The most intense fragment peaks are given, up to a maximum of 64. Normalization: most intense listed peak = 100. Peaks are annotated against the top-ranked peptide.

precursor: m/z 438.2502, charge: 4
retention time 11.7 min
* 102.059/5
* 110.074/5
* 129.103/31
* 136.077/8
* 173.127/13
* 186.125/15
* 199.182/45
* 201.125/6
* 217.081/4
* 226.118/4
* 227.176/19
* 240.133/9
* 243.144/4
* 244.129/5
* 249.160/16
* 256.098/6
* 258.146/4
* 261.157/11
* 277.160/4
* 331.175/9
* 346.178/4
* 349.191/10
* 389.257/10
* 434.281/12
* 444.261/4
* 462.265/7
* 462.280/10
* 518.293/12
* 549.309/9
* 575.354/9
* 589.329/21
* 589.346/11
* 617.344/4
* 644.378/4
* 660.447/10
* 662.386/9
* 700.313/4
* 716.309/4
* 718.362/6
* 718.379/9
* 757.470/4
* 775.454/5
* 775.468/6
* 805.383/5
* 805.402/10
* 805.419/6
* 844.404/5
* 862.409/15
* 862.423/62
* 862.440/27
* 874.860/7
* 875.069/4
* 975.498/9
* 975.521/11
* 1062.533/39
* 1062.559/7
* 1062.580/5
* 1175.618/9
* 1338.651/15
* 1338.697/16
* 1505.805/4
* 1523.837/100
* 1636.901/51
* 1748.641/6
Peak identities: y2 +NK at 261.157 | y3 +K at 389.257 | y4 +E at 518.293 | y5 +A at 589.329 | y6 +E at 718.379 | y6(3+) at 240.133 | y7 +S at 805.402 | y8 +G at 862.423 | y9 +I at 975.521 | y10 +S at 1062.533 | y11 +I at 1175.618 | y12 +Y at 1338.697 | y15 +LGK at 1636.901 | b2 +LL at 227.176 | b5 +GKY at 575.354 | b7 +IS at 775.468 | y1-H2O at 129.103 | y2-H2O at 243.144 | y2-NH3 at 244.129 | y8-H2O at 844.404 | y14-H2O at 1505.805 | b7-H2O at 757.470 | a2 at 199.182 | internal IS-CO at 173.127 | internal GK at 186.125 | internal IS at 201.125 | internal SE at 217.081 | internal EK at 258.146 | imm(Y) at 136.077
Hits:
  LLGKYISIGSEAEKNK | 0.99
Mods: none
Theoretical neutral mass: 1748.9672 Da
Precursor error: +2.5 ppm
Share of listed intensity explained: 55%
Bond coverage: 13 of 15
Source protein: Leucyl-cystinyl aminopeptidase (LNPEP, Q9UIQ6)
Protein positions: 877-892
Precursor neutral mass: 1748.972 Da

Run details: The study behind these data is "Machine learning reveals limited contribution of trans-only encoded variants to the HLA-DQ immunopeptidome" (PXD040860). Organism(s): Homo sapiens. These are peptides measured without any protease digest. Spectra from TripleTOF 5600.